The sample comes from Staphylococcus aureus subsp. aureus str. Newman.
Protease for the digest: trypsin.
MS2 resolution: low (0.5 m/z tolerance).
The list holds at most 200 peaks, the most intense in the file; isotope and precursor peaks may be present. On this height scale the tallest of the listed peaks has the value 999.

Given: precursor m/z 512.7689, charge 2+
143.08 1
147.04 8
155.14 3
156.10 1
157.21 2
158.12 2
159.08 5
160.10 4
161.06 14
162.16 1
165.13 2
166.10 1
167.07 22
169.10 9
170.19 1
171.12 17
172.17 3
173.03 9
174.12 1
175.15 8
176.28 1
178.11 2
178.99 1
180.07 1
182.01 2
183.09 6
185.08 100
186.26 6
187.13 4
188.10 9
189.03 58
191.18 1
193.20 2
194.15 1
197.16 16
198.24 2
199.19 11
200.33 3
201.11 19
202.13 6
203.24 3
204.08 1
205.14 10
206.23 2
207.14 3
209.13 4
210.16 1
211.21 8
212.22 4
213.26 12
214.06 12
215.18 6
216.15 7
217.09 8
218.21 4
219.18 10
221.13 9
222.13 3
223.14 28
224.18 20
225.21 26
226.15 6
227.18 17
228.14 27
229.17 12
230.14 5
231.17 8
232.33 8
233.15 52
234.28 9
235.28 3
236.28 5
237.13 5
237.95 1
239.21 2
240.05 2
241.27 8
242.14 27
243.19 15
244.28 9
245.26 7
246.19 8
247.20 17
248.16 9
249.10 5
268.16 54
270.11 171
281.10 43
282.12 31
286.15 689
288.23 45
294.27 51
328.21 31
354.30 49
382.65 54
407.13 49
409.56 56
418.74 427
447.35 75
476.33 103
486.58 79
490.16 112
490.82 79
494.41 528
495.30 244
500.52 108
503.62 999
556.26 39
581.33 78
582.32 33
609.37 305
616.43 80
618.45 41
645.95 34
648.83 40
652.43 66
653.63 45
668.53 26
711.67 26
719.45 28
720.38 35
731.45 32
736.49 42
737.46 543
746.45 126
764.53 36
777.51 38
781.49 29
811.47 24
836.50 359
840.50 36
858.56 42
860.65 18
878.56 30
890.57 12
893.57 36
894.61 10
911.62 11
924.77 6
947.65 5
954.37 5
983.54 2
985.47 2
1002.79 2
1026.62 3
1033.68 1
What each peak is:
189.03: b2
270.11: b3-H2O
288.23: b3
294.27: y2
418.74: y7(2+)
503.62: precursor-H2O(2+)
609.37: y5
618.45: b6
719.45: y6-H2O
720.38: y6-NH3
731.45: b7
737.46: y6
836.50: y7
878.56: b8
Ranking:
1) STVQSDIFK 99%
Mods: none | Theoretical neutral mass: 1023.5237 Da | Error: -0.4 ppm | Intensity explained: 43% | Bond coverage: 6 of 8 | Measured neutral mass: 1023.523 Da | Stretches of unproven order: S1-T2, S5-D6